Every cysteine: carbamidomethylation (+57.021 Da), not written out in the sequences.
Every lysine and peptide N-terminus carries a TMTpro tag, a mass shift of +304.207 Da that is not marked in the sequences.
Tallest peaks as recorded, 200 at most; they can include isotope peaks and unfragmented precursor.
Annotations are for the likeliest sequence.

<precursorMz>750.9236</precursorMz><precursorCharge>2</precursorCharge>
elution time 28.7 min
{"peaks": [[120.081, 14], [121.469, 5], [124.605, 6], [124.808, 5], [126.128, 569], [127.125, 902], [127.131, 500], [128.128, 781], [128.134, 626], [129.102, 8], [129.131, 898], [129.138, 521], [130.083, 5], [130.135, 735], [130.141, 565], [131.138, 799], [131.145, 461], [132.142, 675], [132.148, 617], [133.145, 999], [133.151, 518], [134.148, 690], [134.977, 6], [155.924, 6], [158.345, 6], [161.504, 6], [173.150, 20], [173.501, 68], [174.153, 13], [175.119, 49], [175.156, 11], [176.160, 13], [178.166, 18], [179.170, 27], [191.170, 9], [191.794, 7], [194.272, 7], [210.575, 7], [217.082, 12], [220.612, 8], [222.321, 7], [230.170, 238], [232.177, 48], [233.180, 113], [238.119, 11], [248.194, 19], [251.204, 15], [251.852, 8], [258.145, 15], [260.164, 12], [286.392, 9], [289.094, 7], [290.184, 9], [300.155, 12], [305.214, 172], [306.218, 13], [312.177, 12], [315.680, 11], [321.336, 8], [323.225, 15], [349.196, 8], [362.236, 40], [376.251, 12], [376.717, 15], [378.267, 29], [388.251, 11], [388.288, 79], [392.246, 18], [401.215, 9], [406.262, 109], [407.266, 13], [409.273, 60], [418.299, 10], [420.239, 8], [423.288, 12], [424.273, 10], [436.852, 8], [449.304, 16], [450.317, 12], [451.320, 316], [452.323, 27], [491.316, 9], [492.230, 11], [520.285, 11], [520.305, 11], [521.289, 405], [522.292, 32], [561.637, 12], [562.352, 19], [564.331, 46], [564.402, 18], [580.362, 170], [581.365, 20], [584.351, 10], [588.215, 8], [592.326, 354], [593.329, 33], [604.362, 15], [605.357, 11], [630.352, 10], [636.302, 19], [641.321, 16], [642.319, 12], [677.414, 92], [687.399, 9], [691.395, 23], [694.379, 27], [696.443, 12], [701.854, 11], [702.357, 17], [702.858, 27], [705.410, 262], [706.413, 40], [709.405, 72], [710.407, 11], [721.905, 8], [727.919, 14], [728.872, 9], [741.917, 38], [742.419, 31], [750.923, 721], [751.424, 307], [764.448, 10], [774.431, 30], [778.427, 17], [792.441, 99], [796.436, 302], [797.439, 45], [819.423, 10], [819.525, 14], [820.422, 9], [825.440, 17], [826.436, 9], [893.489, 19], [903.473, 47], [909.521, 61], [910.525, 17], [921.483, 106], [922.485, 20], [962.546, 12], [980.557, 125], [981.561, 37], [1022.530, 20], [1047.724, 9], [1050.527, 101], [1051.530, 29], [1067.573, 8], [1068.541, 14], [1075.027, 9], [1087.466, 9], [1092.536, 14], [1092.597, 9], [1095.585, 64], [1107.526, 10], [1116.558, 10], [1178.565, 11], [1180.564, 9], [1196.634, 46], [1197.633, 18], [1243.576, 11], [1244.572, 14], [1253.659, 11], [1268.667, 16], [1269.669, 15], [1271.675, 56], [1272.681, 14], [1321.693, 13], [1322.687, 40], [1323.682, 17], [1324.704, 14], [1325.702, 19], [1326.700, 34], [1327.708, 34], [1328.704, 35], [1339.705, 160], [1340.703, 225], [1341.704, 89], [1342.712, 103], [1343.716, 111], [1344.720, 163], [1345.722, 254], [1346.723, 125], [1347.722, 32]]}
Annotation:
| m/z | ion |
|---|---|
| 133.145 | reporter |
| 127.125 | reporter |
| 129.131 | reporter |
| 131.138 | reporter |
| 128.128 | reporter |
| 130.135 | reporter |
| 750.923 | precursor^2+ |
| 134.148 | reporter |
| 132.142 | reporter |
| 128.134 | reporter |
| 132.148 | reporter |
| 126.128 | reporter |
| 130.141 | reporter |
| 129.138 | reporter |
| 133.151 | reporter |
| 127.131 | reporter |
| 131.145 | reporter |
| 521.289 | b2 |
| 592.326 | b3 |
| 451.320 | y1 |
| 751.424 | precursor^2+ isotope |
| 796.436 | y4 |
| 705.410 | b4 |
| 305.214 | whole tag |
| 580.362 | y2 |
| 980.557 | y6 |
| 406.262 | b1 |
| 921.483 | b6 |
| 1050.527 | b7 |
| 792.441 | b5 |
| 677.414 | a4 |
| 709.405 | y3 |
| 1095.585 | y7 |
| 909.521 | y5 |
| 903.473 | b6-H2O |
| 564.331 | a3 |
| 797.439 | y4 isotope |
| 706.413 | b4 isotope |
| 741.917 | precursor-H2O^2+ |
| 981.561 | y6 isotope |
| 593.329 | b3 isotope |
| 522.292 | b2 isotope |
| 742.419 | precursor-H2O^2+ isotope |
| 774.431 | b5-H2O |
| 378.267 | a1 |
| 1051.530 | b7 isotope |
| 452.323 | y1 isotope |
| 691.395 | y3-H2O |
| 922.485 | b6 isotope |
| 581.365 | y2 isotope |
| 1022.530 | a7 |
| 562.352 | y2-H2O |
| 893.489 | a6 |
| 778.427 | y4-H2O |
| 910.525 | y5 isotope |
| 407.266 | b1 isotope |
| 306.218 | whole tag isotope |
| 962.546 | y6-H2O |
| 217.082 | internal SE |
| 300.155 | internal DAI |
| 710.407 | y3 isotope |
| 764.448 | a5 |
| 687.399 | b4-H2O |
Shortlist:
  TDAISEEK (almost certain, 99%)
Modified residues: only the fixed ones
Precursor error: -0.1 ppm
Cleavages seen: 7 of 7
Observed mass: 1499.833 Da

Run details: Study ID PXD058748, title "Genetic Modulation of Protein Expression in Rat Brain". The specimen is from Rattus norvegicus. The peptides result from digestion with trypsin. The fragmentation method was HCD, and the measurements were made on Orbitrap Fusion.